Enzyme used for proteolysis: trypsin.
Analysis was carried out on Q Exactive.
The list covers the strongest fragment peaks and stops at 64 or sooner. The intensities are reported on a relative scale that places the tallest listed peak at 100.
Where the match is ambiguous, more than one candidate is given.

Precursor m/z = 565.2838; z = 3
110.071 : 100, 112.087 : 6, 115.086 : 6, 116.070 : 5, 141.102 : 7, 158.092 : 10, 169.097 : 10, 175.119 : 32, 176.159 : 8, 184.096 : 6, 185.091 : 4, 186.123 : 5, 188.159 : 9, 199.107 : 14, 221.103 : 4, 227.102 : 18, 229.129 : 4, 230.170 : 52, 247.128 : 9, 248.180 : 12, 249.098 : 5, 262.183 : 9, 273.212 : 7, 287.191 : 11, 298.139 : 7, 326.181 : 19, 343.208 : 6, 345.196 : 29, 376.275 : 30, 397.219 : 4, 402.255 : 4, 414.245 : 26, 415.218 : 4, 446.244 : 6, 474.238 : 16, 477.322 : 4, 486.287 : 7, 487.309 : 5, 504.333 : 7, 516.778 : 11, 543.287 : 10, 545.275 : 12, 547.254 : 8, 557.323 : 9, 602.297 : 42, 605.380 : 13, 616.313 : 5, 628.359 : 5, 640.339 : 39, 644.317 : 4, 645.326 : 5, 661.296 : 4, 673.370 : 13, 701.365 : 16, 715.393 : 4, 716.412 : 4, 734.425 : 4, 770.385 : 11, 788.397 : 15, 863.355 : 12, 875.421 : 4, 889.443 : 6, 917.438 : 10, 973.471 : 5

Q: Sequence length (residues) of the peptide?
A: 14 residues long.

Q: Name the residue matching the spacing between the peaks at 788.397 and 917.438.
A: The spacing of 129.041 matches glutamate (E), whose residue mass is 129.043.

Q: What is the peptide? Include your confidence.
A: {"(tmt)-DEAGVSEHPEAPAR": "99%"}

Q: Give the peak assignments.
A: 110.071 = H immonium, 112.087 = R-NH3 immonium, 141.102 = AP-CO internal, 158.092 = y1-NH3, 169.097 = AP internal, 175.119 = y1, 199.107 = PE-CO internal, 227.102 = PE internal, 229.129 = y2-NH3, 230.170 = cleaved tag, 298.139 = PEA internal, 326.181 = y3-NH3, 343.208 = y3, 345.196 = b1, 397.219 = y4-NH3, 414.245 = y4, 446.244 = a2, 474.238 = b2, 543.287 = y5, 545.275 = b3, 602.297 = b4, 640.339 = y6, 673.370 = a5, 701.365 = b5, 770.385 = b6-H2O, 788.397 = b6, 889.443 = a7, 917.438 = b7

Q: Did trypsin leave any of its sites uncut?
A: Count: 0.